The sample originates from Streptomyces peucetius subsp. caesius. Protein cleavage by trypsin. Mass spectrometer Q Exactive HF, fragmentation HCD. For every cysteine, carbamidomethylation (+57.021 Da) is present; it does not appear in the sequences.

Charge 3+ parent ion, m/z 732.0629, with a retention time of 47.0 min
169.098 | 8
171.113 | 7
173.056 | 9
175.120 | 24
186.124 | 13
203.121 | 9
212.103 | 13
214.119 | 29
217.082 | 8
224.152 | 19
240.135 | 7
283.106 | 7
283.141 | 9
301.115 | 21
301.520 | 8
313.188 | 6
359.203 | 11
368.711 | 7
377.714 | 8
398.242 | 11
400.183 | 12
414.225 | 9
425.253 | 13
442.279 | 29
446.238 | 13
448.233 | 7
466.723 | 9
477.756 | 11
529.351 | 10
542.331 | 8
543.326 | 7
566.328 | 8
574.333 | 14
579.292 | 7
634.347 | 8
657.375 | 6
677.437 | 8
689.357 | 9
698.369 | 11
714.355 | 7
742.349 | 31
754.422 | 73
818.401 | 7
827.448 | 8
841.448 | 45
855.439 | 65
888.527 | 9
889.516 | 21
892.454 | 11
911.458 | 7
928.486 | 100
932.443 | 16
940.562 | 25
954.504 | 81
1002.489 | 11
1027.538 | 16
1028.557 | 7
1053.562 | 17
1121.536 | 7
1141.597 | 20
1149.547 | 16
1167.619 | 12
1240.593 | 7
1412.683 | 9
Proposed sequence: LAAHADYLVVNVSSPNTPGLR
Certainty: confident, 99%
PTMs: none; Chemical formula: C97H156N28O30; Mass error: +5.8 ppm; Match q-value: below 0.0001; Observed mass: 2193.167 Da; Residues the ladder does not order: L1-D6, P18-L20
Peak labels:
y9	928.486
b9	954.504
y7	754.422
b8	855.439
y8	841.448
b7	742.349
y4	442.279
internal VN	214.119
y1	175.120
y11	1141.597
y4-NH3	425.253
internal VN-CO	186.124
internal PN	212.103
internal SPNT	400.183
b11	1167.619
b9++	477.756
y7++	377.714
a8	827.448
b6	579.292
y5	543.326
internal GL	171.113
y9-NH3	911.458
a7	714.355
y7-H2O++	368.711
internal VVN	313.188
y6	657.375